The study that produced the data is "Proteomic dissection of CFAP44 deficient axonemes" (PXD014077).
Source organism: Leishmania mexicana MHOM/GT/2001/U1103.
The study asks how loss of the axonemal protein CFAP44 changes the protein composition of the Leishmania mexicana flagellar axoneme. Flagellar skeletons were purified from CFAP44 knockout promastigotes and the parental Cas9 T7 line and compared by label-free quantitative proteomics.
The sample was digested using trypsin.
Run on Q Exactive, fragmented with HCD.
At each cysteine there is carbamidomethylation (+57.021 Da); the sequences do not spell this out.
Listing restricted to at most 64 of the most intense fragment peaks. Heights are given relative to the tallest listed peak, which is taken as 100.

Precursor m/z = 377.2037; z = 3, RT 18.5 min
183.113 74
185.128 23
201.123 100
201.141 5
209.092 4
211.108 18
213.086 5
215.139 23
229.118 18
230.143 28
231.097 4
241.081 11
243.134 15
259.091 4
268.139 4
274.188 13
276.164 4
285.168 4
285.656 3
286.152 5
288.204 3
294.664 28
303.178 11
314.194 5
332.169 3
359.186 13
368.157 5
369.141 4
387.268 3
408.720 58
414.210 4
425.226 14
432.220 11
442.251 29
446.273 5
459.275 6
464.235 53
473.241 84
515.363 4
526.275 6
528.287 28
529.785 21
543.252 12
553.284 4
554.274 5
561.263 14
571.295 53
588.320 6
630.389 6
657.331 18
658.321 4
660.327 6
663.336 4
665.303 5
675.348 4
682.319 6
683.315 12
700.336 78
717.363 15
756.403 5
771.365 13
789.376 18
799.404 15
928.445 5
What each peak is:
459.275 y3+
230.143 y3++
588.320 y4+
294.664 y4++
717.363 y5+
359.186 y5++
408.720 y6++
473.241 y7++
529.785 y8++
185.128 b2+
314.194 y2-NH3+
442.251 y3-NH3+
571.295 y4-NH3+
285.656 y4-H2O++
286.152 y4-NH3++
700.336 y5-NH3+
799.404 y6-NH3+
928.445 y7-NH3+
464.235 y7-H2O++
201.123 int. EV-CO
211.108 int. EV-H2O
215.139 int. LE-CO
229.118 int. EV
231.097 int. EE-CO
241.081 int. EE-H2O
243.134 int. LE
259.091 int. EE
285.168 int. QR
414.210 int. EQR
543.252 int. EEQR
Peptide: ALEVEEQRR
Probability correct: 99%
Other candidates: none
Modifications: none | Molecular formula: C46H80N16O17 | Calculated monoisotopic mass: 1128.5887 Da | Intensity explained: 69% | Backbone bonds with an ion: 6 of 8 | Protein's organism: Leishmania mexicana | Precursor neutral mass: 1128.589 Da | Residues whose order the peaks leave open: Q7-R9